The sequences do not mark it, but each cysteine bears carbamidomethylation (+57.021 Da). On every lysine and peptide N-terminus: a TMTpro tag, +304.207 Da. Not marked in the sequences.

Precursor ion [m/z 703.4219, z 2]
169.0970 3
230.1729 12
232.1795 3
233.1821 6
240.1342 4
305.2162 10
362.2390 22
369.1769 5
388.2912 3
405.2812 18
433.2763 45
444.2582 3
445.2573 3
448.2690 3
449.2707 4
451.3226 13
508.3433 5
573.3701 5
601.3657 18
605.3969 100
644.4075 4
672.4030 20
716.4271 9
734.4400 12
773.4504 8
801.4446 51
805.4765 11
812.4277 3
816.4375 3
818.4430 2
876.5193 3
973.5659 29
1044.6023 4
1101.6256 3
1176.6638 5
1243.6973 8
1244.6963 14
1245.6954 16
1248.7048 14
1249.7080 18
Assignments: {"y1 +K": 451.3226, "y2 +G": 508.3433, "y3 +P": 605.3969, "y4 +E": 734.4400, "y5 +A": 805.4765, "y6 +A": 876.5193, "y7 +P": 973.5659, "y8 +A": 1044.6023, "b1 +G": 362.2390, "b2 +A": 433.2763, "b4 +PA": 601.3657, "b5 +A": 672.4030, "b6 +E": 801.4446, "y4-H2O": 716.4271, "a2": 405.2812, "a4": 573.3701, "a5": 644.4075, "a6": 773.4504, "internal AP": 169.0970, "internal APA": 240.1342, "internal PAAE": 369.1769, "intact tag": 305.2162}
Best candidate: GAPAAEPGK (99%)
Mods: only the fixed ones; Molecular formula: C50[13C]14H106N12[15N]4O18; Theoretical neutral mass: 1404.8222 Da; Mass error: +5.0 ppm; Share of listed intensity explained: 76%; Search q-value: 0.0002; Source protein: Inhibitor of nuclear factor kappa-B kinase-interacting protein (IKBIP, Q70UQ0); Position in protein: 14-22; Observed mass: 1404.829 Da

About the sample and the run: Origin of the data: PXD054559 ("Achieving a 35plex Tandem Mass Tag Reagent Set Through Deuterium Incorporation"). Source organism: Homo sapiens. Proteins were proteolysed with trypsin. Tandem mass spectra were obtained by HCD.